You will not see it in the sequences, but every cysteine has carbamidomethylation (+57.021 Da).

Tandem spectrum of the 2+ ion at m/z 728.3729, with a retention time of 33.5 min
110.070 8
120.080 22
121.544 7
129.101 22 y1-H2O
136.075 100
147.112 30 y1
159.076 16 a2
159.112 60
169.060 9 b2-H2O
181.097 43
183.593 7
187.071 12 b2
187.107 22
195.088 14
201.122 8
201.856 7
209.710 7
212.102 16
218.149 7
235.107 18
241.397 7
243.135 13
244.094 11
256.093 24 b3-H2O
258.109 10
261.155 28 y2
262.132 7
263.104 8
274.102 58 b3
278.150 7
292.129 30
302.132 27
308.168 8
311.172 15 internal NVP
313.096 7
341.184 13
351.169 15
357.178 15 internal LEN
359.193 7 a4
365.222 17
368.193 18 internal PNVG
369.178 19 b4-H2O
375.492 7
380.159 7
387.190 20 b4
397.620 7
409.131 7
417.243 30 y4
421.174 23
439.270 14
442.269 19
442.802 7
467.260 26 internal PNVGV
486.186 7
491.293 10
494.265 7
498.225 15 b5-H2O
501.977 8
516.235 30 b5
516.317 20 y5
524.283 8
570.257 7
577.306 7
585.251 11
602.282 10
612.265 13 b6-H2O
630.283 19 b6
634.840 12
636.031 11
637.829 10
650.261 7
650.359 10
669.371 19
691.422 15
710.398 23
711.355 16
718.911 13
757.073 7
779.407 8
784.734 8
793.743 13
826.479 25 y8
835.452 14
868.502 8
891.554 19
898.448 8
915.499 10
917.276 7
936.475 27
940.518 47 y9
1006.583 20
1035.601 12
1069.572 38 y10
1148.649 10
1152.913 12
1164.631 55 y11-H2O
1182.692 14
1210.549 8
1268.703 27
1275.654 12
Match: [Acetyl]-SGSLENVPNVGVNK
ID confidence: confident
Could also be: none close
Modifications: acetylation on the N-terminus | Molecular formula: C61H102N18O23 | Theoretical neutral mass: 1454.7365 Da | Bond coverage: 9 of 13 | Protein: Biliverdin reductase A (BLVRA, P53004) | Residues: 235-248 | Species: Homo sapiens

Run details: Species: Homo sapiens. Digestion was done with trypsin. The technique used to fragment the peptides was HCD.